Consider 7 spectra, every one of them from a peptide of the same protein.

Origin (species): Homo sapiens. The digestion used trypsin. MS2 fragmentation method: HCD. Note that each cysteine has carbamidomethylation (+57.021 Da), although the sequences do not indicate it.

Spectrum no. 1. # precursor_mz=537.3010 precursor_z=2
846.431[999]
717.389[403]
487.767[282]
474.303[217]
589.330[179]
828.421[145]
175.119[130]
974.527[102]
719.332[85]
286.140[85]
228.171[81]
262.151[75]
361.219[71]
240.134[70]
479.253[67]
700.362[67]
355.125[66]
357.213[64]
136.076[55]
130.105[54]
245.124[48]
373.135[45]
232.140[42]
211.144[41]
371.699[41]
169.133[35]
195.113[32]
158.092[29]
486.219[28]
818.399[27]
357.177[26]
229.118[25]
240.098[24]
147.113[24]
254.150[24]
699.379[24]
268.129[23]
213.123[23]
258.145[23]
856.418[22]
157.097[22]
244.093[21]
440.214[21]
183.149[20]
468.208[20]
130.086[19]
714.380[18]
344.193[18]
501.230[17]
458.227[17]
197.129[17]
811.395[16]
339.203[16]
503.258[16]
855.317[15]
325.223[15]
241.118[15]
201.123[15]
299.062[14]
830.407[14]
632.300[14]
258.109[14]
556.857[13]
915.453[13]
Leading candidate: VKEQDLVSR
Assignment confidence: 0.99
Competing matches: none in contention
Fragment annotation: y1 +R (175.12), y2 +S (262.15), y3 +V (361.22), y4 +L (474.30), y5 +D (589.33), y6 +Q (717.39), y7 +E (846.43), y8 +K (974.53), y8^2 (487.77), b2 +VK (228.17), b3 +E (357.21), y1-NH3 (158.09), y2-NH3 (245.12), y3-NH3 (344.19), y6-H2O (699.38), y6-NH3 (700.36), y7-H2O (828.42), y8-NH3^2 (479.25), b2-NH3 (211.14), b3-H2O (339.20), int(DL-CO) (201.12), int(DL) (229.12), int(EQ-H2O) (240.10), int(KE-H2O) (240.13), int(QD) (244.09), int(EQ) (258.11), int(KE) (258.15), int(EQD-H2O) (355.13), int(QDL) (357.18), int(EQD) (373.14), int(EQDL) (486.22), int(KEQD) (501.23)

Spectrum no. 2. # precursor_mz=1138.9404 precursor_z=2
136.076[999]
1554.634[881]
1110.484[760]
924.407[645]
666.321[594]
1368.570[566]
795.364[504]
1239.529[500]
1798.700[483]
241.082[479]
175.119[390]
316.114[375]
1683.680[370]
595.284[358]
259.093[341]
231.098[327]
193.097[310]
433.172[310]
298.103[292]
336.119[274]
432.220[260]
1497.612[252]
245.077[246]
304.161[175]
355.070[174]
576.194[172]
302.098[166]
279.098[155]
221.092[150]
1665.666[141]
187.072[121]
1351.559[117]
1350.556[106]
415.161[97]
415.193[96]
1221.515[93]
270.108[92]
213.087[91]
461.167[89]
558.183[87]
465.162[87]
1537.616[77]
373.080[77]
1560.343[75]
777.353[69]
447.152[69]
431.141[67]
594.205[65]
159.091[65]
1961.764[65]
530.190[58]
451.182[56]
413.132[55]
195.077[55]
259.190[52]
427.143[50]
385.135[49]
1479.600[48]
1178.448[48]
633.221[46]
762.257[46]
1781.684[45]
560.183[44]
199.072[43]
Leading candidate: EEGYDEGEEEWEEAYQER
Assignment confidence: 0.99
Competing matches: none in contention
Fragment annotation: y1 +R (175.12), y2 +E (304.16), y3 +Q (432.22), y4 +Y (595.28), y5 +A (666.32), y6 +E (795.36), y7 +E (924.41), y8 +W (1110.48), y9 +E (1239.53), y10 +E (1368.57), y11 +E (1497.61), y12 +G (1554.63), y13 +E (1683.68), y14 +D (1798.70), y15 +Y (1961.76), b2 +EE (259.09), b3 +G (316.11), b5 +YD (594.21), y3-NH3 (415.19), y6-H2O (777.35), y9-H2O (1221.52), y10-H2O (1350.56), y11-H2O (1479.60), y12-NH3 (1537.62), y13-H2O (1665.67), y14-NH3 (1781.68), b2-H2O (241.08), b3-H2O (298.10), b4-H2O (461.17), b5-H2O (576.19), b7-H2O (762.26), a2 (231.10), int(EG) (187.07), int(GY-CO) (193.10), int(GY) (221.09), int(DE) (245.08), int(YD) (279.10), int(DEG) (302.10), int(GYD) (336.12), int(DEGE) (431.14), int(EGYD) (465.16), immonium Y (136.08), immonium W (159.09), y10-H2O isotope (1351.56)

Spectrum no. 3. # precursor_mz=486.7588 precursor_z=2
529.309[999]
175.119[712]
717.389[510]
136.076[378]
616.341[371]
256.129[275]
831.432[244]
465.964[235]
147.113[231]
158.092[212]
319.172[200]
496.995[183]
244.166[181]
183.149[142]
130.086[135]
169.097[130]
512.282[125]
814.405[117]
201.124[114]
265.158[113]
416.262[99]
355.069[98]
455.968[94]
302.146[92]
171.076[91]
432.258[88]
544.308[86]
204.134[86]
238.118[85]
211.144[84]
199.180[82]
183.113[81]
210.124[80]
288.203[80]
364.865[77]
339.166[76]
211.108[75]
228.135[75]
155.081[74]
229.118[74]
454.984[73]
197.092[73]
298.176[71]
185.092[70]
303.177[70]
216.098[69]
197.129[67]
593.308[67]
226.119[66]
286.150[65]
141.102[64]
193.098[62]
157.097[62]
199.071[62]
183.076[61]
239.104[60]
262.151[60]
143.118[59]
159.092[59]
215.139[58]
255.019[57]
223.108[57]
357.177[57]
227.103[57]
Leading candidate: [+42.0106]-VNTSPISGR
Assignment confidence: 0.99
Competing matches: none in contention
Fragment annotation: y1 +R (175.12), y3 +SG (319.17), y4 +I (432.26), y5 +P (529.31), y5^2 (265.16), y6 +S (616.34), y7 +T (717.39), y8 +N (831.43), b2 +[+42.0106]-VN (256.13), b3 +T (357.18), y1-NH3 (158.09), y3-NH3 (302.15), y5-NH3 (512.28), y8-NH3 (814.41), b2-H2O (238.12), b2-NH3 (239.10), b3-H2O (339.17), a2 (228.14), int(SP-CO) (157.10), int(IS-H2O) (183.11), int(PI-CO) (183.15), int(SP) (185.09), int(IS) (201.12), int(PI) (211.14), int(NT) (216.10), int(SPI) (298.18)

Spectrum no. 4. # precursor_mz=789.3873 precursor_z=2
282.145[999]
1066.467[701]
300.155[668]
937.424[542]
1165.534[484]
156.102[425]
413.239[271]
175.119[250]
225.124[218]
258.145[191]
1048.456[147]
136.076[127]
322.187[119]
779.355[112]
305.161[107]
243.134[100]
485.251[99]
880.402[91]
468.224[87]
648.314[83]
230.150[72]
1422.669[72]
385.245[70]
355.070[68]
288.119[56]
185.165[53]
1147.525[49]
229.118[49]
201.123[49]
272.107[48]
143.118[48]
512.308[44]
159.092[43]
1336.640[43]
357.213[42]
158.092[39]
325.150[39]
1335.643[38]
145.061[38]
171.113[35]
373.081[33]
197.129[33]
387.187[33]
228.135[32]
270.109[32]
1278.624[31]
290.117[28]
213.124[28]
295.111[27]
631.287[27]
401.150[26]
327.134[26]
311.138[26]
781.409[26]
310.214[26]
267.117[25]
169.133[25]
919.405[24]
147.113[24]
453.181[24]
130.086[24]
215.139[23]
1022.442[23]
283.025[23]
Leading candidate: [+42.0106]-ISGLVEGTMYYFR
Assignment confidence: 0.99
Competing matches: none in contention
Fragment annotation: y1 +R (175.12), y2 +F (322.19), y3 +Y (485.25), y4 +Y (648.31), y5 +M (779.36), y6 +T (880.40), y7 +G (937.42), y8 +E (1066.47), y9 +V (1165.53), y10 +L (1278.62), y11 +G (1335.64), y12 +S (1422.67), b1 +[+42.0106]-I (156.10), b2 +S (243.13), b3 +G (300.16), b4 +L (413.24), b5 +V (512.31), y1-NH3 (158.09), y2-NH3 (305.16), y3-NH3 (468.22), y4-NH3 (631.29), y7-H2O (919.41), y8-H2O (1048.46), y9-H2O (1147.53), b2-H2O (225.12), b3-H2O (282.15), b8-H2O (781.41), a2 (215.14), a4 (385.25), int(GL-CO) (143.12), int(SG) (145.06), int(GL) (171.11), int(VE-CO) (201.12), int(VE) (229.12), int(SGL) (258.15), int(MY-CO) (267.12), int(EGT-H2O) (270.11), int(GTM-H2O) (272.11), int(EGT) (288.12), int(GTM) (290.12), int(MY) (295.11), int(YF) (311.14), int(YY) (327.13), int(SGLV) (357.21), int(VEGT) (387.19), int(GTMY) (453.18), immonium Y (136.08), y11 isotope (1336.64)

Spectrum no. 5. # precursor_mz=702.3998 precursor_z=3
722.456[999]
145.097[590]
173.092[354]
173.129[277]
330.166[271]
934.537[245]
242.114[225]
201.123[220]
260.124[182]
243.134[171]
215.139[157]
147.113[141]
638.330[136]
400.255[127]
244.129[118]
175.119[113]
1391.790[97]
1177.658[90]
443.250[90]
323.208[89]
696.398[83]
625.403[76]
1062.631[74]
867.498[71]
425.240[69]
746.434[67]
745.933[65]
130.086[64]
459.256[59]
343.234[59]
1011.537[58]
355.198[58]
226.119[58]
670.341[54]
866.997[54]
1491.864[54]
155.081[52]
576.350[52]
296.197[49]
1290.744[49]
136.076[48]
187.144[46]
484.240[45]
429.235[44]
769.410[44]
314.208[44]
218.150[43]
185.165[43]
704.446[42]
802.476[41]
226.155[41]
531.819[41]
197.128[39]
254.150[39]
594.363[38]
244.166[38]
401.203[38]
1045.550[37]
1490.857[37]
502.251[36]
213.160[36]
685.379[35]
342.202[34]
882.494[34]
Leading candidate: TASIEIVTLDKPDPPKGPVK
Assignment confidence: 0.99
Competing matches: none in contention
Fragment annotation: y1 +K (147.11), y3 +PV (343.23), y4 +G (400.26), y6 +PK (625.40), y7 +P (722.46), y9 +PD (934.54), y10 +K (1062.63), y10^2 (531.82), y11 +D (1177.66), y12 +L (1290.74), y13 +T (1391.79), y13^2 (696.40), y14 +V (1490.86), y14^2 (745.93), y15^2 +I (802.48), y16^2 +E (867.00), b2 +TA (173.09), b3 +S (260.12), b5 +IE (502.25), y1-NH3 (130.09), y9-NH3^2 (459.26), b2-H2O (155.08), b3-H2O (242.11), b4-H2O (355.20), b5-H2O (484.24), a2 (145.10), int(SI-CO) (173.13), int(IV-CO) (185.17), int(TL-CO) (187.14), int(PV) (197.13), int(SI) (201.12), int(IV) (213.16), int(TL) (215.14), int(KP) (226.16), int(IE) (243.13), int(DK) (244.13), int(GPV) (254.15), int(IVT-H2O) (296.20), int(IVT) (314.21), int(PPK) (323.21), int(SIE) (330.17), int(EIV) (342.20), int(ASIE) (401.20), int(VTLD) (429.24), int(SIEI) (443.25), int(PPKGPV) (576.35), y14^2 isotope (746.43), y16^2 isotope (867.50), y14 isotope (1491.86)

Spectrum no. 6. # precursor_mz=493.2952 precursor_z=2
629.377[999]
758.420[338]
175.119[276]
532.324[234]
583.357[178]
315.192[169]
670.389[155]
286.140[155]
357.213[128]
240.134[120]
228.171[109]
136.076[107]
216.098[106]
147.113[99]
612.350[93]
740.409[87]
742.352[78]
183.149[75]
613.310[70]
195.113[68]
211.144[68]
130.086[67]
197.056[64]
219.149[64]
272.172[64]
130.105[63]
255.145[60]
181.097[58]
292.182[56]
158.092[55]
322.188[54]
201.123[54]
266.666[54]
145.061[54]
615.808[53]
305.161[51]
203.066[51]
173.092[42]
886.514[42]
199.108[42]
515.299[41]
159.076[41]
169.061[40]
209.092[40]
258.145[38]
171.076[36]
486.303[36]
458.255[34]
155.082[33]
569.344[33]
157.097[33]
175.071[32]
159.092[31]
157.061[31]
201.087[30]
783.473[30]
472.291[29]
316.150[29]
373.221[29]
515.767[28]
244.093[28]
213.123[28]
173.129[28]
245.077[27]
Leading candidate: VKEPPIFR
Assignment confidence: 0.99
Competing matches: none in contention
Fragment annotation: y1 +R (175.12), y2 +F (322.19), y4 +PI (532.32), y4^2 (266.67), y5 +P (629.38), y5^2 (315.19), y6 +E (758.42), y7 +K (886.51), b2 +VK (228.17), b3 +E (357.21), y1-NH3 (158.09), y2-NH3 (305.16), y4-NH3 (515.30), y5-NH3 (612.35), y6-H2O (740.41), b2-NH3 (211.14), int(PP) (195.11), int(KE-H2O) (240.13), int(KE) (258.15)

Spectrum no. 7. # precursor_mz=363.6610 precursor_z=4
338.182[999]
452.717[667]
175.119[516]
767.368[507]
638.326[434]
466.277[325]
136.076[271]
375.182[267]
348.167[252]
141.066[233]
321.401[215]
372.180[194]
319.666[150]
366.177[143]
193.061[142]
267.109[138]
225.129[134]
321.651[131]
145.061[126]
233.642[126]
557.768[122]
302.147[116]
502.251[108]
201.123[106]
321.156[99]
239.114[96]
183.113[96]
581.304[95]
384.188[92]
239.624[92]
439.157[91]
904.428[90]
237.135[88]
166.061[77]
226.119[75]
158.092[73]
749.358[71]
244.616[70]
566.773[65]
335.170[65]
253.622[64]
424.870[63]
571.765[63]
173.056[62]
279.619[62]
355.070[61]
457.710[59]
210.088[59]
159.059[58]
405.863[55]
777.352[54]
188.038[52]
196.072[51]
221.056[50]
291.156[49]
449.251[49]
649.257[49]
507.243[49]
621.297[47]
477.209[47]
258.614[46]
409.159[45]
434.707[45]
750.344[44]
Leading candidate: DGM[+15.9949]EVHEGDKYR
Assignment confidence: 0.99
Competing matches: none in contention
Fragment annotation: y1 +R (175.12), y2 +Y (338.18), y3 +K (466.28), y3^2 (233.64), y4 +D (581.30), y4^2 (291.16), y5 +G (638.33), y5^2 (319.67), y6 +E (767.37), y6^2 (384.19), y7 +H (904.43), y7^2 (452.72), y7^3 (302.15), y8^2 +V (502.25), y8^3 (335.17), y9^2 +E (566.77), b2 +DG (173.06), y1-NH3 (158.09), y2-NH3 (321.16), y3-NH3 (449.25), y3-NH3^2 (225.13), y5-NH3 (621.30), y6-H2O (749.36), y6-NH3 (750.34), y6-H2O^2 (375.18), y9-H2O^2 (557.77), a2 (145.06), int(VH) (237.14), int(HE-CO) (239.11), int(HE) (267.11), int(EVH-H2O) (348.17), int(EVH) (366.18), int(HEGD) (439.16), immonium Y (136.08)

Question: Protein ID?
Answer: Titin (TTN, Q8WZ42).